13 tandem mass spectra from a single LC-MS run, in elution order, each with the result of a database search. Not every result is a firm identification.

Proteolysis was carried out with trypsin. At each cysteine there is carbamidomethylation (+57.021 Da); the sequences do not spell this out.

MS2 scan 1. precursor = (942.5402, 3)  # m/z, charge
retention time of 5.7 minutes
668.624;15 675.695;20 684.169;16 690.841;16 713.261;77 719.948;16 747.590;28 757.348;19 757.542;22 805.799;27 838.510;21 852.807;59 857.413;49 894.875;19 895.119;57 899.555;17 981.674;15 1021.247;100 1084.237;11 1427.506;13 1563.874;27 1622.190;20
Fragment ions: none
Call: none found

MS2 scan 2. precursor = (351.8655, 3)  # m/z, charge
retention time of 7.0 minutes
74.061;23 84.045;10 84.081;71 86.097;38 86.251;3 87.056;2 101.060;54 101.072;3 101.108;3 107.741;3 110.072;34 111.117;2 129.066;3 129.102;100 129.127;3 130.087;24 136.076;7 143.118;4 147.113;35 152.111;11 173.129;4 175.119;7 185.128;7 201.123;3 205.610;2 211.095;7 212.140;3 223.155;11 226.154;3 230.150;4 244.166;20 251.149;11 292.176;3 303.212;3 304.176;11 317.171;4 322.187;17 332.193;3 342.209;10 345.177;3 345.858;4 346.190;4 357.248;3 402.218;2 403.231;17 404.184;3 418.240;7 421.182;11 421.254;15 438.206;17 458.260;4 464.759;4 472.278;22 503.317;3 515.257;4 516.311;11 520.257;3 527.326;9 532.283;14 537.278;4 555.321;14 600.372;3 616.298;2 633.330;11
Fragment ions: none
Call: none found

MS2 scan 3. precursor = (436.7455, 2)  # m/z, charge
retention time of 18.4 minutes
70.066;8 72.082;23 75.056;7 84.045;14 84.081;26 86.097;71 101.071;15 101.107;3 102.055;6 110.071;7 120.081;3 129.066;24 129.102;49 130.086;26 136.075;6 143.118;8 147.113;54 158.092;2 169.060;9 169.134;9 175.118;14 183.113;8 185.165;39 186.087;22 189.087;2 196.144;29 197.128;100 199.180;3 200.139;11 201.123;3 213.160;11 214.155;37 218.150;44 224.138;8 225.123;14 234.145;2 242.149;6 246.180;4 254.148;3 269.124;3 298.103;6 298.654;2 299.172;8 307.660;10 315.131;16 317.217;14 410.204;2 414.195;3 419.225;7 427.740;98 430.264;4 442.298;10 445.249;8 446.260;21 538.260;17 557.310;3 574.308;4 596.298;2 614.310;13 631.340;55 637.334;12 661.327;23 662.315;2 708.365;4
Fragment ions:
y1: 147.11
y2: 218.15
y3: 317.22
y4: 446.26
y6: 631.34
b2: 242.15
b3: 299.17
y1-H2O: 129.10
y1-NH3: 130.09
y2-H2O: 200.14
y2-NH3: 201.12
y6-NH3: 614.31
y6-NH3++: 307.66
b2-H2O: 224.14
b2-NH3: 225.12
b4-NH3: 410.20
b5-H2O: 538.26
b6-H2O: 637.33
b7-H2O: 708.37
a1: 101.07
a2: 214.16
parent-H2O++: 427.74
int GQ-CO: 158.09
int GQ: 186.09
int GQE: 315.13
int GQEV: 414.20
V immonium: 72.08
E-H2O immonium: 84.05
K-NH3 immonium: 84.08
L/I immonium: 86.10
K immonium: 101.11
E immonium: 102.06
Call: QIGQEVAK (confidence 0.95)
Modified residues: none | Matched intensity: 66%

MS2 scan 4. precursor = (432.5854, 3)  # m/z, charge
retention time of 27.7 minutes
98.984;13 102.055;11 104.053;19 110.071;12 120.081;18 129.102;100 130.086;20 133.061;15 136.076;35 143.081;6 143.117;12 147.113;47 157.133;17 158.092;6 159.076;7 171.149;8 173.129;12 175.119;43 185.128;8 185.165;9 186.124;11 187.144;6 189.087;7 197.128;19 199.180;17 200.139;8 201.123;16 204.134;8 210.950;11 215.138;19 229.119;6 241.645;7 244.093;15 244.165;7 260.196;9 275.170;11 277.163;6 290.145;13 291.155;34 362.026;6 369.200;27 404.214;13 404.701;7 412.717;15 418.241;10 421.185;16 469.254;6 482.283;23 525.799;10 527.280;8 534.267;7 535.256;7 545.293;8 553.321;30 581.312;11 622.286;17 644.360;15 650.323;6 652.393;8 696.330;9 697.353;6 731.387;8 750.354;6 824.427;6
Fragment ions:
y1: 175.12
y3: 369.20
y4: 482.28
y4++: 241.65
y5: 553.32
y5++: 277.16
y6: 652.39
b5: 545.29
b6: 644.36
y1-NH3: 158.09
b5-H2O: 527.28
a2: 189.09
E immonium: 102.06
H immonium: 110.07
Call: SEKTVVVALGHR (confidence 0.95)
Modified residues: none | Matched intensity: 23%

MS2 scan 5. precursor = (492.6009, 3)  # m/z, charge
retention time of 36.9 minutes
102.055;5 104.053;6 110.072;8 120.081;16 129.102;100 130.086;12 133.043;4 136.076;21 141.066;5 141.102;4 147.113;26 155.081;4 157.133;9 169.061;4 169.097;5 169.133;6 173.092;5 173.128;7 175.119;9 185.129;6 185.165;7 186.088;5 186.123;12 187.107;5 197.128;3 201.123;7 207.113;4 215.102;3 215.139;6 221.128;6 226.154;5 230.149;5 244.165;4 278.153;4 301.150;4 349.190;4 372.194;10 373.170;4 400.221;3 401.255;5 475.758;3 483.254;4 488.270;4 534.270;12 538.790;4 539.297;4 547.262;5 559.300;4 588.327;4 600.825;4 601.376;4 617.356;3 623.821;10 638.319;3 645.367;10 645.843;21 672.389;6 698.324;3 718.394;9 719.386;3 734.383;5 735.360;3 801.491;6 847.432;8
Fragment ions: none
Call: no peptide assigned

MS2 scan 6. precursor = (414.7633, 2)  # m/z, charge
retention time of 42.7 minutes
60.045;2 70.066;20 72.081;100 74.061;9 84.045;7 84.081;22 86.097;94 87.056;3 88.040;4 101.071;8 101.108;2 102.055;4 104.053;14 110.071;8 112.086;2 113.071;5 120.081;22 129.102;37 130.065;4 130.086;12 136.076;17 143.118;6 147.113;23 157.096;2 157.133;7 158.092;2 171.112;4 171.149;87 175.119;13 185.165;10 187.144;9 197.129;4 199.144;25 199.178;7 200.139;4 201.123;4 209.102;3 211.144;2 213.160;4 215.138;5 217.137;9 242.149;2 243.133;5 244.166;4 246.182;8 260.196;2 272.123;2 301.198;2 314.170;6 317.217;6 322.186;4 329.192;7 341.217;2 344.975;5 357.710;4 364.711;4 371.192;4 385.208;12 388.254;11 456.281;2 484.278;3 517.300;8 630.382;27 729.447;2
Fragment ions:
y1: 147.11
y2: 246.18
y3: 317.22
y4: 388.25
y5: 517.30
y6: 630.38
y7: 729.45
b2: 199.14
y1-H2O: 129.10
y1-NH3: 130.09
a2: 171.15
int AV-CO: 143.12
int AV: 171.11
int VL-CO: 185.17
int VL: 213.16
int LE-CO: 215.14
int AAV: 242.15
int LE: 243.13
int EAA: 272.12
int LEA: 314.17
int EAAV: 371.19
int LEAA: 385.21
V immonium: 72.08
E-H2O immonium: 84.05
K-NH3 immonium: 84.08
L/I immonium: 86.10
K immonium: 101.11
E immonium: 102.06
Call: VVLEAAVK (confidence 0.98)
Modified residues: none | Matched intensity: 71%

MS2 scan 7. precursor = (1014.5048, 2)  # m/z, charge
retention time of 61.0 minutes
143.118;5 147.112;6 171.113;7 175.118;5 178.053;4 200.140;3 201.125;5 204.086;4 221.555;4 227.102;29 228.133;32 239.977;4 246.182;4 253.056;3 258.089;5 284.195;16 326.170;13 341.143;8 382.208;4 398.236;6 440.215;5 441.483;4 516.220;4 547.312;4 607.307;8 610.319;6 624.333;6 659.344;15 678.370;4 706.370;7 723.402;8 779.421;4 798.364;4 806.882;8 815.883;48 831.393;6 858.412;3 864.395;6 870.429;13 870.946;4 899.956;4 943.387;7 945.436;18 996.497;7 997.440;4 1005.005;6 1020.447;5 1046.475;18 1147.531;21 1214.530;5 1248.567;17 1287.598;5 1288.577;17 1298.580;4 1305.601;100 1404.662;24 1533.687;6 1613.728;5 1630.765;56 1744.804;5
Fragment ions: none
Call: no reliable match

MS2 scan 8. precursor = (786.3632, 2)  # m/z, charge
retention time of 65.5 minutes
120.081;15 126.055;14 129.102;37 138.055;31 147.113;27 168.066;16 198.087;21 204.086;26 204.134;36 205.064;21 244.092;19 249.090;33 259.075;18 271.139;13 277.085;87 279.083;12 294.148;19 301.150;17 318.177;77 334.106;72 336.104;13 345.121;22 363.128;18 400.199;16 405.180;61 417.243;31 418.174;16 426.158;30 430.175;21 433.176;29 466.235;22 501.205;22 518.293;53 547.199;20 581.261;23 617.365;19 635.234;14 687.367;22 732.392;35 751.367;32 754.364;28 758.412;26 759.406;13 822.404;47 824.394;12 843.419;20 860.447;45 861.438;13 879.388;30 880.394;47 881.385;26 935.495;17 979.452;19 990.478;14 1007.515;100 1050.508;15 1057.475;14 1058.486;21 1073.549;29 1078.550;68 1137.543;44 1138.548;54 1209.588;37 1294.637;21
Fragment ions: none
Call: no confident match

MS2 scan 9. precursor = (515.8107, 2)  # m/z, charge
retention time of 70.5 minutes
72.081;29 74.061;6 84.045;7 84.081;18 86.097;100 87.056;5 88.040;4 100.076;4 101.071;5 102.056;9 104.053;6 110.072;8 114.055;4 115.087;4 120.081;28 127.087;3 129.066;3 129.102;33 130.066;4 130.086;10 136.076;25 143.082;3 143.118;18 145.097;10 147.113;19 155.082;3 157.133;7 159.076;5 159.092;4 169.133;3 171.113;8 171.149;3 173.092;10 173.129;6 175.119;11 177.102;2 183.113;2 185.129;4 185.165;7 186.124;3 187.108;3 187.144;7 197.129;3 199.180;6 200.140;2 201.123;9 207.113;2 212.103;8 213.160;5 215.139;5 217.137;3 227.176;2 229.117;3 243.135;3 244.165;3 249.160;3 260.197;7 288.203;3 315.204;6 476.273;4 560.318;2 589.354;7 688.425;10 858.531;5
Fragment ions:
y1: 147.11
y2: 260.20
y4: 476.27
y5: 589.35
y6: 688.43
b2: 215.14
y1-H2O: 129.10
y1-NH3: 130.09
b2-H2O: 197.13
a1: 74.06
a2: 187.14
a3: 315.20
V immonium: 72.08
E-H2O immonium: 84.05
K-NH3 immonium: 84.08
L/I immonium: 86.10
Q immonium: 101.07
E immonium: 102.06
Call: TIQVLSELK (confidence 0.90)
Modified residues: none | Matched intensity: 51%

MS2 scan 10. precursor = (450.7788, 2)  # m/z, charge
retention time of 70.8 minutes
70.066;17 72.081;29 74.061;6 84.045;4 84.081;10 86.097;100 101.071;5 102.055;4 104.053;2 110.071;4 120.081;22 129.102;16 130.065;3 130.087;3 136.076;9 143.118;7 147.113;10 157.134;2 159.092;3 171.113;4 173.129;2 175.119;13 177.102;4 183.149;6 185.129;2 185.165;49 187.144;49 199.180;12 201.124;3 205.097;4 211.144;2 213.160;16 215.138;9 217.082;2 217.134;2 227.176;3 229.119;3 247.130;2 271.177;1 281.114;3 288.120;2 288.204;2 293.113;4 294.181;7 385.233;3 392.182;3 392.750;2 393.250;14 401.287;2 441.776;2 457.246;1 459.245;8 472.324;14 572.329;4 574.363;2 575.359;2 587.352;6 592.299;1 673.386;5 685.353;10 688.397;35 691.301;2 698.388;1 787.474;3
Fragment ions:
y1: 175.12
y2: 288.20
y3: 401.29
y4: 472.32
y5: 587.35
y5++: 294.18
y6: 688.40
y7: 787.47
b2: 213.16
y2-NH3: 271.18
y7-H2O++: 385.23
a2: 185.17
parent-H2O++: 441.78
int AI-CO: 157.13
int VT-CO: 173.13
int AI: 185.13
int IL-CO: 199.18
int VT: 201.12
int TD: 217.08
int IL: 227.18
int TDA: 288.12
V immonium: 72.08
T immonium: 74.06
L/I immonium: 86.10
Call: LVTDAILR (confidence 0.98)
Modified residues: none | Matched intensity: 55%

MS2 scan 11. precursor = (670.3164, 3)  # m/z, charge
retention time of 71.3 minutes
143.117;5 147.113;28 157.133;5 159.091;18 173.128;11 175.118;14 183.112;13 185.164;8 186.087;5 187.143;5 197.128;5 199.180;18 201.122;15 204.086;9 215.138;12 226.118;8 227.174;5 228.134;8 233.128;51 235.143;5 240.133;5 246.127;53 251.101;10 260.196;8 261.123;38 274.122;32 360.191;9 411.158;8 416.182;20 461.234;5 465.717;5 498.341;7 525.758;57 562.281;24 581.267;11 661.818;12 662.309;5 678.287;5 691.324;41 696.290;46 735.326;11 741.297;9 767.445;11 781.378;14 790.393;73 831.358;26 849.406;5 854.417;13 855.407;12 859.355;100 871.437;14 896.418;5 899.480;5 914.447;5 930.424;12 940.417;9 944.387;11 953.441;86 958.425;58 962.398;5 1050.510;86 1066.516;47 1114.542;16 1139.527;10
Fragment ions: none
Call: no peptide assigned

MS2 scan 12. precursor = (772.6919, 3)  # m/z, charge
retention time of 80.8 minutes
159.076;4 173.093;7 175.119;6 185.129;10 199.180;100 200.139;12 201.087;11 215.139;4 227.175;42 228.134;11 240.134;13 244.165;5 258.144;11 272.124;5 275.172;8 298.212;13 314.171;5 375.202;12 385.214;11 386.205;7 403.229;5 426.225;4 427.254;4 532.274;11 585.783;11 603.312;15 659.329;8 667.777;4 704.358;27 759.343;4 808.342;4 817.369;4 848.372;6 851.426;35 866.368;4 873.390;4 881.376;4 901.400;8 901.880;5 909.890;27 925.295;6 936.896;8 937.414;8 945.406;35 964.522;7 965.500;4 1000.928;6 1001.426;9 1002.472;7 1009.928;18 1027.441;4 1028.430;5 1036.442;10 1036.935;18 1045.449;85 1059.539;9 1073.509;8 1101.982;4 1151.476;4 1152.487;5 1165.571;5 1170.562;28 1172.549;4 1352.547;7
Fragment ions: none
Call: no peptide assigned

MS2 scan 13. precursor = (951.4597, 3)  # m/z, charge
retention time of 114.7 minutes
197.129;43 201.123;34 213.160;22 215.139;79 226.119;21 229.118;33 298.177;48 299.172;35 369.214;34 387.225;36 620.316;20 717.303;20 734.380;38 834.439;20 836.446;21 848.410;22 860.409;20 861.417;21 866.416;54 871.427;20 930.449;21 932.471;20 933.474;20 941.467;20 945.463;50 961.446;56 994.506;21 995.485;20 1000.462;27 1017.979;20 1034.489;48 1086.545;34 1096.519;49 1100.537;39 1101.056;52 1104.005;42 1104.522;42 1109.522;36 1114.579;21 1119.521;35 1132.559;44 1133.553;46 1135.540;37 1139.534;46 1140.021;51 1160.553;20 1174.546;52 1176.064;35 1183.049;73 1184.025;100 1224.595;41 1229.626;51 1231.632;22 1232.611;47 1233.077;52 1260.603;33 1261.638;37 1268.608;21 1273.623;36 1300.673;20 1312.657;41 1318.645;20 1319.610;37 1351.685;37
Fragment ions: none
Call: unknown